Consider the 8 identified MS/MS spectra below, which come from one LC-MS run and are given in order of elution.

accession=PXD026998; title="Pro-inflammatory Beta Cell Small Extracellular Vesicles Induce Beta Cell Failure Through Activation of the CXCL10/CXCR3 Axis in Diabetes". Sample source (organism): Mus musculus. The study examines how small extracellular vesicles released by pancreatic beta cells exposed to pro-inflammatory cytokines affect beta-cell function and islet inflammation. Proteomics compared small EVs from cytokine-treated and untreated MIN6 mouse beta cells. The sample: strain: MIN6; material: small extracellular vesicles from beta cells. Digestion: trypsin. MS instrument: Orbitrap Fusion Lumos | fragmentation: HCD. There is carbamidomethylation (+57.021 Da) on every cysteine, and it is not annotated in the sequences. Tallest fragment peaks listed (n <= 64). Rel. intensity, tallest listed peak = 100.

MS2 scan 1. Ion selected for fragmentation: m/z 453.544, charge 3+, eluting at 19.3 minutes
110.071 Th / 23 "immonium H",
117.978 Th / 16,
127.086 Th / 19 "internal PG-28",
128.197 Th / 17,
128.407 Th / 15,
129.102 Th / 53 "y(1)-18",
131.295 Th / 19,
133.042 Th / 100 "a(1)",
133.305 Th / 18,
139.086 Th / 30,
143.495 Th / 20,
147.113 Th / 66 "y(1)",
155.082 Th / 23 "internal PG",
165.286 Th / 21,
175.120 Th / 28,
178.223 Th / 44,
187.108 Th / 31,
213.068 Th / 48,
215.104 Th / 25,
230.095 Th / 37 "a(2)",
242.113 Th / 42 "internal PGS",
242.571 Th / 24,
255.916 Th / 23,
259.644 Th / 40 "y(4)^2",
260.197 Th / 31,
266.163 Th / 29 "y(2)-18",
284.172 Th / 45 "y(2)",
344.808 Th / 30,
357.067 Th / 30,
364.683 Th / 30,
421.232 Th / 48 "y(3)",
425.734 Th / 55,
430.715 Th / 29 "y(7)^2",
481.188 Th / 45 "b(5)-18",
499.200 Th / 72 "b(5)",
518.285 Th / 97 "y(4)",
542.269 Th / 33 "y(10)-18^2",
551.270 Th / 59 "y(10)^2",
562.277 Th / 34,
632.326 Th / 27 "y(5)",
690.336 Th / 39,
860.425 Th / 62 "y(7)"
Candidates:
1. CPPGSPMNPHHK (confidence 99%)

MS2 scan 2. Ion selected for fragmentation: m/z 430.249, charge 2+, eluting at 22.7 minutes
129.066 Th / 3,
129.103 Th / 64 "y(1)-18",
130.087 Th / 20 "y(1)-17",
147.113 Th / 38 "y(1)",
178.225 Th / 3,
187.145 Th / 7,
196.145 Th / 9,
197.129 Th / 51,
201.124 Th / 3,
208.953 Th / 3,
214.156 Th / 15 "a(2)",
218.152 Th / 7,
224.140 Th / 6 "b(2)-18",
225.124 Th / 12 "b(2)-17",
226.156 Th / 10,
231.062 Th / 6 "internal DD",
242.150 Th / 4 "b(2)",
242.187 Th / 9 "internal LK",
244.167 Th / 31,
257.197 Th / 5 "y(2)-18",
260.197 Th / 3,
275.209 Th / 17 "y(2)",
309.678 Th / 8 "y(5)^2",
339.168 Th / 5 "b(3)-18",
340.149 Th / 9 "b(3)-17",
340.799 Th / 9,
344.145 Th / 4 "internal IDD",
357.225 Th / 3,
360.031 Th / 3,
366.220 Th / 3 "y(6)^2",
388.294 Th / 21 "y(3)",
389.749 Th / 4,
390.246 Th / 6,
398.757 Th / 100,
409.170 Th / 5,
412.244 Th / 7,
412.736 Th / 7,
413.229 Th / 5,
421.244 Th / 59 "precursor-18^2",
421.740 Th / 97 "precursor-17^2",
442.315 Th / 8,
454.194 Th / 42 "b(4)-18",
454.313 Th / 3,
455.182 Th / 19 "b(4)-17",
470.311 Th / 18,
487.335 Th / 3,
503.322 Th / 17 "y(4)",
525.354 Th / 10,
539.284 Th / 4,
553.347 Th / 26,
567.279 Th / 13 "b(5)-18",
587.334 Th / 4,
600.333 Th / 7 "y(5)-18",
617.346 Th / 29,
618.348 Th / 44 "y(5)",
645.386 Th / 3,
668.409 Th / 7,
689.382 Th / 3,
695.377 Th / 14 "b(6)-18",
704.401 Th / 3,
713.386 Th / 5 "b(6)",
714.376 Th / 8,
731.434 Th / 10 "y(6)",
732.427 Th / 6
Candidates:
1. QIDDLKK (confidence 99%)

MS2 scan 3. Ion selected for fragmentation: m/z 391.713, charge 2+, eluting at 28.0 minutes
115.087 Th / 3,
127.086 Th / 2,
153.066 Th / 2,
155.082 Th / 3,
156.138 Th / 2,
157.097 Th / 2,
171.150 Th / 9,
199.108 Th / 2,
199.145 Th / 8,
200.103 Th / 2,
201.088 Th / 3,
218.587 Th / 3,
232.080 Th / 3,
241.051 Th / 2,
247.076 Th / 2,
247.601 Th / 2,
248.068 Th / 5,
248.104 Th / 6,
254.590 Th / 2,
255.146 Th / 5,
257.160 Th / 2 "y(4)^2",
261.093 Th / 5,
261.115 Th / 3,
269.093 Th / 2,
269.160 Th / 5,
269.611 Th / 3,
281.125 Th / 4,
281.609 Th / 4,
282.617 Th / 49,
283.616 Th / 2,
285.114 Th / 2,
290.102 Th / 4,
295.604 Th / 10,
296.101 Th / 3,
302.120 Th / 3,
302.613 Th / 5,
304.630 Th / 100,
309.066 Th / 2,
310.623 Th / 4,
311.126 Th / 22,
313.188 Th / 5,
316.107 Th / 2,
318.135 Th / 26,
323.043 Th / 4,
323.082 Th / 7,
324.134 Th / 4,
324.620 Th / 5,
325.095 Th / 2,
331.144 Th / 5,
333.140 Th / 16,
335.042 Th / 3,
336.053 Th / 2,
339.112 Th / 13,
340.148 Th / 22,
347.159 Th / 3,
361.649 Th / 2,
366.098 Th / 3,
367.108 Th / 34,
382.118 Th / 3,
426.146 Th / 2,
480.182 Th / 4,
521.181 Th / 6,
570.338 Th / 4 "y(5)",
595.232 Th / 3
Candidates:
1. DPGPQLR (confidence 90%)

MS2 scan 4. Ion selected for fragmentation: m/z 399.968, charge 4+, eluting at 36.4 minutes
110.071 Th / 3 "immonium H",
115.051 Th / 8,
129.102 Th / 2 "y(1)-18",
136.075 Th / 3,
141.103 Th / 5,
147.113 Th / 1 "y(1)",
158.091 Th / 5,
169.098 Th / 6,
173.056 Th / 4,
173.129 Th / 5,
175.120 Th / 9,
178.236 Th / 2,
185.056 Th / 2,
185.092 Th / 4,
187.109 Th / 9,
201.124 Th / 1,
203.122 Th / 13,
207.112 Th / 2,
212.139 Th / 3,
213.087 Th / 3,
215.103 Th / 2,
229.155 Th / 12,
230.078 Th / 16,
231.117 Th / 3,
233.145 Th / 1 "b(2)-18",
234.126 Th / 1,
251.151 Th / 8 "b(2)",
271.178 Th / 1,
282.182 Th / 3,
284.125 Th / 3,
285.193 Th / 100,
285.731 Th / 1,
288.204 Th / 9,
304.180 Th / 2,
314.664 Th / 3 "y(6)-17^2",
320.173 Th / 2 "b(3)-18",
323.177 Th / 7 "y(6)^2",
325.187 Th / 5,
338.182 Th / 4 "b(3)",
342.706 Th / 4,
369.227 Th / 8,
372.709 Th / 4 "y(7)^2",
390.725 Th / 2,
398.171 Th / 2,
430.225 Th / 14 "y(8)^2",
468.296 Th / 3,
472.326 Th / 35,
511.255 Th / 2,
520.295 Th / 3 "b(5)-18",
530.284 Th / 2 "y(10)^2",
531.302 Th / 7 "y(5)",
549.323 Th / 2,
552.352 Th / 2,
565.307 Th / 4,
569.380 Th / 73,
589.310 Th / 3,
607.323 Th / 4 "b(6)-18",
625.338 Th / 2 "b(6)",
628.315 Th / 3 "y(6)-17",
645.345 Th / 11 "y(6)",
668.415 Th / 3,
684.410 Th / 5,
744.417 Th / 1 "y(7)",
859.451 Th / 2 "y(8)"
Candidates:
1. LHSISSIDVNGGNRK (confidence 99%)

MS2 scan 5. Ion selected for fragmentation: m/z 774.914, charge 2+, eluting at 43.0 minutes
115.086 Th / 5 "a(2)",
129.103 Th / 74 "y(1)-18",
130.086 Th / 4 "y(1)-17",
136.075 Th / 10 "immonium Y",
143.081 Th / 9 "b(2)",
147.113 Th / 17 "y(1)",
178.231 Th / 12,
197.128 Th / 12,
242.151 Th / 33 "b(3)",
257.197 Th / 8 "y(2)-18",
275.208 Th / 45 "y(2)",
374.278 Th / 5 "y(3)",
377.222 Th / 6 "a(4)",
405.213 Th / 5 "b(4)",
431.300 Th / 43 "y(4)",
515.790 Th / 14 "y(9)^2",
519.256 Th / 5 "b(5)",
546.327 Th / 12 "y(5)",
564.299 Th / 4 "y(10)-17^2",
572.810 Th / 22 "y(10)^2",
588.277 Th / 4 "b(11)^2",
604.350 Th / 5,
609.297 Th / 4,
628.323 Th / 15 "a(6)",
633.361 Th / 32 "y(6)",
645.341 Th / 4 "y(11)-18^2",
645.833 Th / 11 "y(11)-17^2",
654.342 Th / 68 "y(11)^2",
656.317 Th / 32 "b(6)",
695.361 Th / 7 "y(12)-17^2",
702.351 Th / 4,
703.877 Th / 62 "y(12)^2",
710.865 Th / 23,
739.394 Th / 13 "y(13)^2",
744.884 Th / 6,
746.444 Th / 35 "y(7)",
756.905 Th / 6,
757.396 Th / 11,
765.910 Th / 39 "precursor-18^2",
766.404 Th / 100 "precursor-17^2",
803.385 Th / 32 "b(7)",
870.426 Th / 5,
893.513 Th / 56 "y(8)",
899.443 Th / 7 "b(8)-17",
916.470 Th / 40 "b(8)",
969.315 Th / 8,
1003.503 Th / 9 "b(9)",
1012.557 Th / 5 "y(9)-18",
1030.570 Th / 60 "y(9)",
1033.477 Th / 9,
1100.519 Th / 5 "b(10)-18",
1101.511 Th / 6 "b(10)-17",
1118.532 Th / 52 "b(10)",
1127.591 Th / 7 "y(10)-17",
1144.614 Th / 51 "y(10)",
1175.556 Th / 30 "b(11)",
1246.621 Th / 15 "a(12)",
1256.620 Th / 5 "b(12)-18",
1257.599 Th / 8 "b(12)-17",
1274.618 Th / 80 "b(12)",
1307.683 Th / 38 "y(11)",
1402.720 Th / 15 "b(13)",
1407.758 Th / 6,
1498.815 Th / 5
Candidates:
1. AAVYNHFISDGVKK (confidence 99%)

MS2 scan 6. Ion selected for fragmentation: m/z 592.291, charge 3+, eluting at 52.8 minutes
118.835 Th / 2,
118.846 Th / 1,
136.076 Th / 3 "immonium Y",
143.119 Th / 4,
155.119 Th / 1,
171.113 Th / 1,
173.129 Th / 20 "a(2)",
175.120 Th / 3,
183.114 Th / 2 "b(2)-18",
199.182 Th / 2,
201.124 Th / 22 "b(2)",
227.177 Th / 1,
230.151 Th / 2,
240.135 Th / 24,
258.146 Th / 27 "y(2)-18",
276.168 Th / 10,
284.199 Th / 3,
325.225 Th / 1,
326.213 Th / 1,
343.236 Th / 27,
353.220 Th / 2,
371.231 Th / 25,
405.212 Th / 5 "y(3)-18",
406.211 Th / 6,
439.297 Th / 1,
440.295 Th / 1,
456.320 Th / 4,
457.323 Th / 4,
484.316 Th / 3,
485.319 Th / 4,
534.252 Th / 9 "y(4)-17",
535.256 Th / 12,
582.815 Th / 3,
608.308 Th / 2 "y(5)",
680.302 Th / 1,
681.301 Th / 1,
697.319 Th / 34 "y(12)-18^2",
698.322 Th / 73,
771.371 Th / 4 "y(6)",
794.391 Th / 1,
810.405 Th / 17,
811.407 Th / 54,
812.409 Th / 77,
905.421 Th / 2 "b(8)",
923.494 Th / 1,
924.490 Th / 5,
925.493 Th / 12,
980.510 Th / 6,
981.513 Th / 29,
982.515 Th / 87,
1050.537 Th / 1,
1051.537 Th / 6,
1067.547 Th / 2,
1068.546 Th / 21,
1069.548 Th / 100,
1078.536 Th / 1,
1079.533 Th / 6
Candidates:
1. VTYHSPGYVYGQFEK (confidence 90%)
Likely also present: ISGLIYEETR, 2+, precursor 590.82. Ions: y(1) 175.120, y(2) 276.168, b(4) 371.231, b(5) 484.316, y(6) 810.405, y(8) 980.510

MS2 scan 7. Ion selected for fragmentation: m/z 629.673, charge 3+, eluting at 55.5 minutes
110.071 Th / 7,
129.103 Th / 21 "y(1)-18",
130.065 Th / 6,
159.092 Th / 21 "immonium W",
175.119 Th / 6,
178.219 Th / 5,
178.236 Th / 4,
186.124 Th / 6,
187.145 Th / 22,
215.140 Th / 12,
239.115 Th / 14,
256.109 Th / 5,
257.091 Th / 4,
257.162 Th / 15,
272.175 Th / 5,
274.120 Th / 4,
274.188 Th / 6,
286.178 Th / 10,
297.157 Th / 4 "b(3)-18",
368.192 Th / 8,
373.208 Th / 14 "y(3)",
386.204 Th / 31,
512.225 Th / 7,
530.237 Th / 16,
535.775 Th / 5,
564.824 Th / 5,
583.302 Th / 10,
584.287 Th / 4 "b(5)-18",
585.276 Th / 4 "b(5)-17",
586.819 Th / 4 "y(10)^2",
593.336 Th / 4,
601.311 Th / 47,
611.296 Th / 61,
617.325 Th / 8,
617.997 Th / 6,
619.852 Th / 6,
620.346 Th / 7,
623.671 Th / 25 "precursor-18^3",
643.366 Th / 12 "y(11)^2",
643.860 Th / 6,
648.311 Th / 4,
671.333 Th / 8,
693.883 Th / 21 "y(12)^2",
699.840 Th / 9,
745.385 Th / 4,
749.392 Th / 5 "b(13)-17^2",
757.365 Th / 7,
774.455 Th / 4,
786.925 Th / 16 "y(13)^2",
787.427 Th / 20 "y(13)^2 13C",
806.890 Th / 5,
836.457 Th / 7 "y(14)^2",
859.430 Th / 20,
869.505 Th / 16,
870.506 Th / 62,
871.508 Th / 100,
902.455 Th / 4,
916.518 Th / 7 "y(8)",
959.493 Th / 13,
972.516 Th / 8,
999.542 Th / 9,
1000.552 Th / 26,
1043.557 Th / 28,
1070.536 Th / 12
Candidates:
1. QSVWTLQQTSNKLPEK (confidence 90%)

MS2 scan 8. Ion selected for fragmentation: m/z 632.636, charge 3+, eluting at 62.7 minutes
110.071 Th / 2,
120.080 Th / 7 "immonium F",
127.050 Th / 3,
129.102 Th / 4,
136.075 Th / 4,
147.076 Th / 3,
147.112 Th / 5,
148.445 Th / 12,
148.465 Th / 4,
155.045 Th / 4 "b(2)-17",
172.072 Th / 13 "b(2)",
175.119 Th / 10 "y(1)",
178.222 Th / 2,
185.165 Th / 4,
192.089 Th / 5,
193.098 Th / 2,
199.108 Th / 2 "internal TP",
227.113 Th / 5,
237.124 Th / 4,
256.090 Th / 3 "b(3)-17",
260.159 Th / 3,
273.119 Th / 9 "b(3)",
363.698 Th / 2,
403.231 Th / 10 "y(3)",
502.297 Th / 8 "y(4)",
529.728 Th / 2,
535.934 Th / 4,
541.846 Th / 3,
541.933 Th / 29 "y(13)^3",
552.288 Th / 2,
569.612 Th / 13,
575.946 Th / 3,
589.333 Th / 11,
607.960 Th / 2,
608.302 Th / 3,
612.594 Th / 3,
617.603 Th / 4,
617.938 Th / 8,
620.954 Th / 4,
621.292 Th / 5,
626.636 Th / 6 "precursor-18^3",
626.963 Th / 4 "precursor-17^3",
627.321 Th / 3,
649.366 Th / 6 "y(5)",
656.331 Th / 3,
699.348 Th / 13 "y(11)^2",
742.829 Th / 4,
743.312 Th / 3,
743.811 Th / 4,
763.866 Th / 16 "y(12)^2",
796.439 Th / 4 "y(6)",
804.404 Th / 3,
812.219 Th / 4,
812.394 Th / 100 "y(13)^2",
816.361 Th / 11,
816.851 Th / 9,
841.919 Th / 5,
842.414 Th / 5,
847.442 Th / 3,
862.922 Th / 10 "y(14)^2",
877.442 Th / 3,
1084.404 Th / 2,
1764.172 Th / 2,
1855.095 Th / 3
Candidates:
1. GNTPESNRDEFFVIDR (confidence 99%)